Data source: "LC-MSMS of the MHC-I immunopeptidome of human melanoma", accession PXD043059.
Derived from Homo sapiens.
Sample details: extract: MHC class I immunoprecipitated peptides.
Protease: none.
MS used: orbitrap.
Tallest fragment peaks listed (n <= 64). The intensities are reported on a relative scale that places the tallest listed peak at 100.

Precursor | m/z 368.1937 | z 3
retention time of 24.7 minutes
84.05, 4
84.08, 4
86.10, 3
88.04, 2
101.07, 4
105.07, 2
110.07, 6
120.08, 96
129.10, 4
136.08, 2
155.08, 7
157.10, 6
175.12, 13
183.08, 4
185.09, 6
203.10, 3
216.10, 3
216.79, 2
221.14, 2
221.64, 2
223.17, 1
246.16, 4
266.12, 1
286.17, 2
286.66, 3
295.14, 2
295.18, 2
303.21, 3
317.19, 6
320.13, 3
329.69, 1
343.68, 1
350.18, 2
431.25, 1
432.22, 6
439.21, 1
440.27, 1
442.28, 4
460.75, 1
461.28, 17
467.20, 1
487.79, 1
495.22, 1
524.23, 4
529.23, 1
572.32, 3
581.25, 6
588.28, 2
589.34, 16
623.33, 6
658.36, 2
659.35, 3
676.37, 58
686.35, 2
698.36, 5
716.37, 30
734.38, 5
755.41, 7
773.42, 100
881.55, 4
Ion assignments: y1 (175.12), y6 (773.42), y7(2+) (460.75), b2 (183.08), b6 (686.35), b6(2+) (343.68), y6-18 (755.41), a1 (84.05), a2 (155.08), a6 (658.36), K-17 immonium (84.08), Q immonium (101.07), F immonium (120.08)
Possible identities:
1. [Gln->pyro-Glu]-QAFEKVNQR - doubtful, 30%
Measured neutral mass: 1101.559 Da